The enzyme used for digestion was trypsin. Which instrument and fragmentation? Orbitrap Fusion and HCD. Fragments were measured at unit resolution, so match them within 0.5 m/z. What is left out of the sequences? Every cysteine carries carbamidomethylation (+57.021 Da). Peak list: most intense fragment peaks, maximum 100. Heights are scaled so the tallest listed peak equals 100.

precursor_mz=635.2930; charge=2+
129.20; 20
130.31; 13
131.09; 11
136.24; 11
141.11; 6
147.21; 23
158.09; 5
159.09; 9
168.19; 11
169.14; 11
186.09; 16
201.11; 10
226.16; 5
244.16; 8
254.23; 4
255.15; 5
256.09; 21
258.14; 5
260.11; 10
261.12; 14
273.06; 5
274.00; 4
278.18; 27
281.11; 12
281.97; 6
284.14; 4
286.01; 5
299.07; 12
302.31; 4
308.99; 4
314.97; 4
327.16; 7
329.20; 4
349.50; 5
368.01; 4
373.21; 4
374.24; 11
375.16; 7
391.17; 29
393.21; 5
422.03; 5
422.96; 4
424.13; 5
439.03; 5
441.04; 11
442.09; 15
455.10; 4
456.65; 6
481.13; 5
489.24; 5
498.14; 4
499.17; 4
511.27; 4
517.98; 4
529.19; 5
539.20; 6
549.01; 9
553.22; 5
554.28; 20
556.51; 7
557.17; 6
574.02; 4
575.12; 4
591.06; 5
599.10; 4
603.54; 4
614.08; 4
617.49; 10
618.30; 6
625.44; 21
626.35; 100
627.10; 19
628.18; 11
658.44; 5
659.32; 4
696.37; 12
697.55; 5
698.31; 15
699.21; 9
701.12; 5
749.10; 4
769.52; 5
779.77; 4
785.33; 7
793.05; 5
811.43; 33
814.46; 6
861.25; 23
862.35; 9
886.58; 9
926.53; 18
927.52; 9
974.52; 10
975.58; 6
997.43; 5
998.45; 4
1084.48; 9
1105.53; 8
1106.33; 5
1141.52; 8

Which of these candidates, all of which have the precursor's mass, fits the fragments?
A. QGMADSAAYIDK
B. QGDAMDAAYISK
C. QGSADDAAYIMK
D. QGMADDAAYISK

Answer: C

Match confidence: 99%
Ion assignments: 129.20: y(1)-18; 136.24: imm. Y; 147.21: y(1); 158.09: a(2); 168.19: b(2)-18; 169.14: b(2)-17; 186.09: b(2); 255.15: b(3)-18; 256.09: b(3)-17; 260.11: y(2)-18; 261.12: y(2)-17; 273.06: b(3); 278.18: y(2); 327.16: b(4)-17; 373.21: y(3)-18; 374.24: y(3)-17; 391.17: y(3); 442.09: b(5)-17; 554.28: y(4); 557.17: b(6)-17; 625.44: y(5); 626.35: parent-18^2; 696.37: y(6); 697.55: y(6) iso1; 698.31: b(8)-18; 811.43: y(7); 926.53: y(8); 927.52: y(8) iso1; 974.52: b(10)-18; 975.58: b(10)-18 iso1; 997.43: y(9); 998.45: y(9) iso1; 1084.48: y(10); 1105.53: b(11)-18; 1141.52: y(11)